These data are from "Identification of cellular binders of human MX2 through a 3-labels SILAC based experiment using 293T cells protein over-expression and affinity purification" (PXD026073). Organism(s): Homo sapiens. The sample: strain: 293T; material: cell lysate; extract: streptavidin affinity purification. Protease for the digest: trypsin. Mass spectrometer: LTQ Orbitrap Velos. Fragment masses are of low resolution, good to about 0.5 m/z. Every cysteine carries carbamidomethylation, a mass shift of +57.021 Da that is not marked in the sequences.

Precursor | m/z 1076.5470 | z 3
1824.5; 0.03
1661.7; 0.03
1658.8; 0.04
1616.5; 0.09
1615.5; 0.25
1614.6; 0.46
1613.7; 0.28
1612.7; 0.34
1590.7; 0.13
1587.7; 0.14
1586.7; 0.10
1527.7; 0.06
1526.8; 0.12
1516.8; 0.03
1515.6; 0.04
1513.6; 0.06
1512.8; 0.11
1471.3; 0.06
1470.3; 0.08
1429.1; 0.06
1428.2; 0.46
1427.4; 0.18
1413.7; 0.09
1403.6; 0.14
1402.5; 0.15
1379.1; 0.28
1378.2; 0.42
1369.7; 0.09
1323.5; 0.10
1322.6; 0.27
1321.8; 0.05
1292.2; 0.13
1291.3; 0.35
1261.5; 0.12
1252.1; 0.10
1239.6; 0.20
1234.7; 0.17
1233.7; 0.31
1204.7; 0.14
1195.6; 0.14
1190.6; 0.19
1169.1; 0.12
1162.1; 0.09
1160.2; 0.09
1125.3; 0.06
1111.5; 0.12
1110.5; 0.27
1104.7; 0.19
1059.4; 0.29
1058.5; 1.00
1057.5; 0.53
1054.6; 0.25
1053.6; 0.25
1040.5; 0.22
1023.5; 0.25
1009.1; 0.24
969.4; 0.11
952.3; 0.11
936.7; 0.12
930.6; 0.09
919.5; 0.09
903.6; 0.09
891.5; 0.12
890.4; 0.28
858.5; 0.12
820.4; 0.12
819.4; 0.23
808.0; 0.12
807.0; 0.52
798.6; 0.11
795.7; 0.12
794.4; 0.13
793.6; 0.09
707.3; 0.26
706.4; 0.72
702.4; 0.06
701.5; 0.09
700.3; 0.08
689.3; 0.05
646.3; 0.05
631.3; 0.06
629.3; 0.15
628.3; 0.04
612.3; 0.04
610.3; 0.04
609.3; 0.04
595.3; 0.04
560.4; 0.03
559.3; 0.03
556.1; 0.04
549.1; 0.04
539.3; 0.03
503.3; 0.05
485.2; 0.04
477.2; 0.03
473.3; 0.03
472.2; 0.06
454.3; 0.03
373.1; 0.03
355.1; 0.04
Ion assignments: none
Shortlist: none found